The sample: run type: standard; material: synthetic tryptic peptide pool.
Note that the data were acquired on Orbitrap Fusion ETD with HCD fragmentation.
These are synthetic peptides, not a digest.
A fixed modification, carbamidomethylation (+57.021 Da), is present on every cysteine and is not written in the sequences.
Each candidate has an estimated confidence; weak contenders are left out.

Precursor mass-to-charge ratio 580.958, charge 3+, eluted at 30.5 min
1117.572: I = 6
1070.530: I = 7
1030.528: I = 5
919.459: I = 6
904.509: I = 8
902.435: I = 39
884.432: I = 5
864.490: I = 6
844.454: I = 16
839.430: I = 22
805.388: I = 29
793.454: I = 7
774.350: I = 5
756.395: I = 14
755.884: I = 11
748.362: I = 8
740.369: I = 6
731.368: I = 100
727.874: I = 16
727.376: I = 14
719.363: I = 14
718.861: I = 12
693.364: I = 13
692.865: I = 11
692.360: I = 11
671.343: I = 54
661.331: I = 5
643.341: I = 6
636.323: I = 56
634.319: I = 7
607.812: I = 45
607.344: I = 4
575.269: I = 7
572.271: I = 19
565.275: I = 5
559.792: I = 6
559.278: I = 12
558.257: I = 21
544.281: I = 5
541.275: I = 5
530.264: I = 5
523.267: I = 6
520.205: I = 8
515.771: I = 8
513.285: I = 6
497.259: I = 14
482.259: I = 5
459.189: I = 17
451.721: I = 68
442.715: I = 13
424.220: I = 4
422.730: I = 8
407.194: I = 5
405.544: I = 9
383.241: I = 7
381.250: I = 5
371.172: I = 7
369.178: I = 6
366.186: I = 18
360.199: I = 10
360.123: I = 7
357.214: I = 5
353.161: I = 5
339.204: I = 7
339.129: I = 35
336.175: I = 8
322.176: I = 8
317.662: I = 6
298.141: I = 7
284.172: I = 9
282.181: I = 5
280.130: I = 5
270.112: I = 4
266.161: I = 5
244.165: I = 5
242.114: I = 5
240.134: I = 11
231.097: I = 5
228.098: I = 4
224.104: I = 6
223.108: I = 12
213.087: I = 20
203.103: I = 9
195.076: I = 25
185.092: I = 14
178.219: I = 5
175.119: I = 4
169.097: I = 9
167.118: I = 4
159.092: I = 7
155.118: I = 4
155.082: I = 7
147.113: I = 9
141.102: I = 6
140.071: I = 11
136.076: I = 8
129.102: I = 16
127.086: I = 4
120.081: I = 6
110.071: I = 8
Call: VPDM[+15.9949]VIPAPGSYDVHK - 0.99
Mods: oxidation on M4 | Chemical formula: C78H121N19O24S | Share of listed intensity explained: 36% | Measured neutral mass: 1739.852 Da
Peaks accounted for:
mz,ion
147.11,y1
284.17,y2
383.24,y3
661.33,y5
748.36,y6
805.39,y7
902.44,y8
451.72,y8++
1070.53,y10
459.19,b4
558.26,b5
671.34,b6
839.43,b8
129.10,y1-H2O
266.16,y2-H2O
884.43,y8-H2O
442.72,y8-H2O++
607.34,b6-CH4SO
530.26,a5
643.34,a6
224.10,PGS-H2O internal
242.11,PGS internal
282.18,IPA internal
360.12,PDM[+15.9949] internal
360.20,M[+15.9949]VI internal
381.25,VIPA internal
520.21,PGSYD internal
572.27,PDM[+15.9949]VI internal
110.07,imm. H
136.08,imm. Y